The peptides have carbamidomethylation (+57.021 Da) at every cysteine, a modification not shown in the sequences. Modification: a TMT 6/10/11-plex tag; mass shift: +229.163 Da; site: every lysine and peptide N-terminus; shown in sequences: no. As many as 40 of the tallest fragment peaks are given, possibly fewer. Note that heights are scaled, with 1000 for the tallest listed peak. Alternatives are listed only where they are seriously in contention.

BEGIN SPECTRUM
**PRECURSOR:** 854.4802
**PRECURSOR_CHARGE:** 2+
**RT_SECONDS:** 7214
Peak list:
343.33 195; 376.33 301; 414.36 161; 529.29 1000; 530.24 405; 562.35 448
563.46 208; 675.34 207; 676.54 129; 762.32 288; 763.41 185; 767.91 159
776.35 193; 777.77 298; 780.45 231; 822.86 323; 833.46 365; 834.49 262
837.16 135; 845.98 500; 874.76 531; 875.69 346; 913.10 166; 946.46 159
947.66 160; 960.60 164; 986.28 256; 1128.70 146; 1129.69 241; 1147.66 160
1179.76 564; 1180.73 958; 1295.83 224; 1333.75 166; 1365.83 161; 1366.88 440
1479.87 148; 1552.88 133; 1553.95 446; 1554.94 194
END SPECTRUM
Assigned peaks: y1 = 376.33 | y2 = 562.35 | y3 = 675.34 | y4 = 762.32 | y5 = 833.46 | y8 = 1179.76 | y10 = 1365.83 | b1 = 343.33 | b2 = 414.36 | b3 = 529.29 | b5 = 776.35 | b7 = 946.46 | b9-H2O = 1128.70 | b3+i = 530.24 | y2+i = 563.46 | y4+i = 763.41
Best hit: IADSCVASLWK, probability 0.99
Formula: C71[13C]8H128N16[15N]2O21S
Monoisotopic mass: 1706.9431 Da
Bond coverage: 9 of 10
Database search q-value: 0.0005
Organism: Paratrimastix pyriformis
Specificity: one end was not made by the enzyme

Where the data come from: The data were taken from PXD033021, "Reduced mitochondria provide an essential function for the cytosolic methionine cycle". The sample originates from Paratrimastix pyriformis. Recorded for this sample: material: cells; tmt channels: differential centrifugation subcellular fractions (LOPIT). The peptides come from proteins digested with trypsin. Fragmentation was carried out by CID, with Orbitrap Fusion as the instrument. Low-resolution MS/MS; allow 0.5 m/z on fragment masses.